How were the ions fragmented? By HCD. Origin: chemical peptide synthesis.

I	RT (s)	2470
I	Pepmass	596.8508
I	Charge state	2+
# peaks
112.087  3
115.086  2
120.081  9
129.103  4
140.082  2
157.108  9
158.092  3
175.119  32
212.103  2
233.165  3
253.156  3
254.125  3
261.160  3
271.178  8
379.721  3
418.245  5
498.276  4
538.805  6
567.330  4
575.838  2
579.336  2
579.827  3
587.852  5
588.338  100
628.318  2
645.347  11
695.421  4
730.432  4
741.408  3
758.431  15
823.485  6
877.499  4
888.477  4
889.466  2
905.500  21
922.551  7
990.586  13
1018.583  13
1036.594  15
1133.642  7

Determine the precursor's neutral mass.
The calculation (m/z − 1.00728) × 2 returns 1191.687 Da.

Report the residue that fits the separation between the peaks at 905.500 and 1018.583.
It works out to 113.083, which fits leucine or isoleucine (L/I) (residue mass 113.084).

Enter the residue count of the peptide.
Its length is 9 residues.

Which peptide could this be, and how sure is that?
#1 RNVQFLFIR, probability 99%

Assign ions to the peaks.
Imm-R-NH3 at 112.09, Imm-F at 120.08, y1-H2O at 157.11, y1-NH3 at 158.09, y1 at 175.12, FL-CO internal at 233.17, b2-NH3 at 254.13, FL internal at 261.16, y2-NH3 at 271.18, b6++ at 379.72, y3-NH3 at 418.25, b4 at 498.28, p-NH3++ at 588.34, b5-NH3 at 628.32, b5 at 645.35, y5 at 695.42, a6 at 730.43, b6-NH3 at 741.41, b6 at 758.43, y6 at 823.49, a7 at 877.50, b7-NH3 at 888.48, b7 at 905.50, y7 at 922.55, a8 at 990.59, b8 at 1018.58, y8 at 1036.59

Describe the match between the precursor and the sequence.
The calculated value is m/z 596.8511, and the resulting error is -0.5 ppm.

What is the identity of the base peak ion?
mz=588.338; ion=p-NH3++; description=the whole peptide after loss of ammonia

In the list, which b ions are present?
b4, b5, b6, b7 and b8.

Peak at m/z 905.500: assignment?
The peak at m/z 905.500 belongs to b7, i.e. the first 7 residues (RNVQFLF), charge 1+.